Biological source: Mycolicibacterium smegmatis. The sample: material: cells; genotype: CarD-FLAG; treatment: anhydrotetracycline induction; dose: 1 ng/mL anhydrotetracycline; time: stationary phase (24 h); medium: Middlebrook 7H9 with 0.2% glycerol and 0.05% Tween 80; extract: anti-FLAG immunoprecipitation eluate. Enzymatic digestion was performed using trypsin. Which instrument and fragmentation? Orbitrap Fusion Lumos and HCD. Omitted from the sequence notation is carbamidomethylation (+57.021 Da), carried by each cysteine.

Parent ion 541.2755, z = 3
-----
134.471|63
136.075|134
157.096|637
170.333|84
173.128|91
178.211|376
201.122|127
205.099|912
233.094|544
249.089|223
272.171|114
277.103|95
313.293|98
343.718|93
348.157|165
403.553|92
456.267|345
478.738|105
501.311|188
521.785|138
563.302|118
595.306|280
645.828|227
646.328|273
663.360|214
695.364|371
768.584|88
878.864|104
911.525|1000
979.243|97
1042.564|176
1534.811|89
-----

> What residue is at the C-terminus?
R = arginine.

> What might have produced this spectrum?
* TMVTM(ox)MPEALTKPR (99%)

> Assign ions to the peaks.
173.128 = int VT-CO, 201.122 = int VT, 205.099 = a2, 233.094 = b2, 249.089 = int TM(ox), 272.171 = y2, 348.157 = int VTM(ox), 456.267 = y8++, 501.311 = y4, 521.785 = y9++, 563.302 = y10-CH4SO++, 595.306 = y10++, 645.828 = y11++, 646.328 = y11++ isotope, 663.360 = y12-CH4SO++, 695.364 = y12++, 911.525 = y8, 1042.564 = y9

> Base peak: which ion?
What appears at m/z 911.525 is y8, namely the last 8 residues (PEALTKPR), charge 1+.

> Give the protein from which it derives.
Pre-mycofactocin synthase (mftD, A0QSB9), residues 183 to 196; the same sequence is also encoded elsewhere (other genes: 1).

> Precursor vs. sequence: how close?
The theoretical m/z is 541.2752, which gives an error of +0.6 ppm.